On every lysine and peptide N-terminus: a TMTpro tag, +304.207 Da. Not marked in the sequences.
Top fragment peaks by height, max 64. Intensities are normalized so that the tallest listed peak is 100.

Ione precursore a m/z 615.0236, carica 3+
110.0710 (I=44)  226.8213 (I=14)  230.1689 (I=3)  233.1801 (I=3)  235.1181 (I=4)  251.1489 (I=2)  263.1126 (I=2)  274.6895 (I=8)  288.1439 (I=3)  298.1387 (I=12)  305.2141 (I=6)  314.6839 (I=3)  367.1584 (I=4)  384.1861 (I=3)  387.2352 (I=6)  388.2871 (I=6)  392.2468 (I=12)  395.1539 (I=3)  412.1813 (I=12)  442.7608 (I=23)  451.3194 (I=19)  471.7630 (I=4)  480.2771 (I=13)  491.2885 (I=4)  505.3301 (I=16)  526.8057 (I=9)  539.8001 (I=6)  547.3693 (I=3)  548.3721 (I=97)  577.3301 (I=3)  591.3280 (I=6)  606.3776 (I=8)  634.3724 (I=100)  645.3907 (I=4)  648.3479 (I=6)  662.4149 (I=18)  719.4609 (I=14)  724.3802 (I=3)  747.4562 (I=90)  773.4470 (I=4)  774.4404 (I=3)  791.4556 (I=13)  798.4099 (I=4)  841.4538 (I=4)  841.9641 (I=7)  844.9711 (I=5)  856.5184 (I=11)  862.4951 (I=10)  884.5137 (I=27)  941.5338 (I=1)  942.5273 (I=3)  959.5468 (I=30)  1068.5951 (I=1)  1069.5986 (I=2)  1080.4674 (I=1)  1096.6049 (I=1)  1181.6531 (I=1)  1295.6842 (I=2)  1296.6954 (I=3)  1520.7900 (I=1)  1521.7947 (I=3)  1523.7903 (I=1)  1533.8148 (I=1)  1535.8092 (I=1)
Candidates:
  SIEIHPAENPK, very high
Chemical formula: C70[13C]14H137N17[15N]4O24 | Share of listed intensity explained: 87% | Bond coverage: 10 of 10 | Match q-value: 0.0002 | Organism: Bdellovibrio bacteriovorus | Measured neutral mass: 1842.049 Da | Order not shown by the fragments: none
Peak labels:
110.0710 (I=44)(H immonium)  226.8213 (I=14)(unassigned)  230.1689 (I=3)(unassigned)  233.1801 (I=3)(unassigned)  235.1181 (I=4)(int HP)  251.1489 (I=2)(int IH)  263.1126 (I=2)(unassigned)  274.6895 (I=8)(y(2)^2)  288.1439 (I=3)(unassigned)  298.1387 (I=12)(int PAE)  305.2141 (I=6)(cleaved tag)  314.6839 (I=3)(unassigned)  367.1584 (I=4)(unassigned)  384.1861 (I=3)(unassigned)  387.2352 (I=6)(unassigned)  388.2871 (I=6)(unassigned)  392.2468 (I=12)(b(1))  395.1539 (I=3)(unassigned)  412.1813 (I=12)(int PAEN)  442.7608 (I=23)(b(5)^2)  451.3194 (I=19)(y(1))  471.7630 (I=4)(y(6)-17^2)  480.2771 (I=13)(y(6)^2)  491.2885 (I=4)(b(6)^2)  505.3301 (I=16)(b(2))  526.8057 (I=9)(b(7)^2)  539.8001 (I=6)(y(7)-18^2)  547.3693 (I=3)(unassigned)  548.3721 (I=97)(y(2))  577.3301 (I=3)(unassigned)  591.3280 (I=6)(b(8)^2)  606.3776 (I=8)(a(3))  634.3724 (I=100)(b(3))  645.3907 (I=4)(y(3)-17)  648.3479 (I=6)(b(9)^2)  662.4149 (I=18)(y(3))  719.4609 (I=14)(a(4))  724.3802 (I=3)(unassigned)  747.4562 (I=90)(b(4))  773.4470 (I=4)(y(4)-18)  774.4404 (I=3)(unassigned)  791.4556 (I=13)(y(4))  798.4099 (I=4)(unassigned)  841.4538 (I=4)(unassigned)  841.9641 (I=7)(unassigned)  844.9711 (I=5)(unassigned)  856.5184 (I=11)(a(5))  862.4951 (I=10)(y(5))  884.5137 (I=27)(b(5))  941.5338 (I=1)(y(6)-18)  942.5273 (I=3)(y(6)-17)  959.5468 (I=30)(y(6))  1068.5951 (I=1)(unassigned)  1069.5986 (I=2)(unassigned)  1080.4674 (I=1)(unassigned)  1096.6049 (I=1)(y(7))  1181.6531 (I=1)(b(8))  1295.6842 (I=2)(b(9))  1296.6954 (I=3)(b(9) 13C)  1520.7900 (I=1)(unassigned)  1521.7947 (I=3)(unassigned)  1523.7903 (I=1)(unassigned)  1533.8148 (I=1)(unassigned)  1535.8092 (I=1)(unassigned)

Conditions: Sample source (organism): Bdellovibrio bacteriovorus HD100. Digestion protease: trypsin. Instrument for these spectra: Orbitrap Fusion Lumos.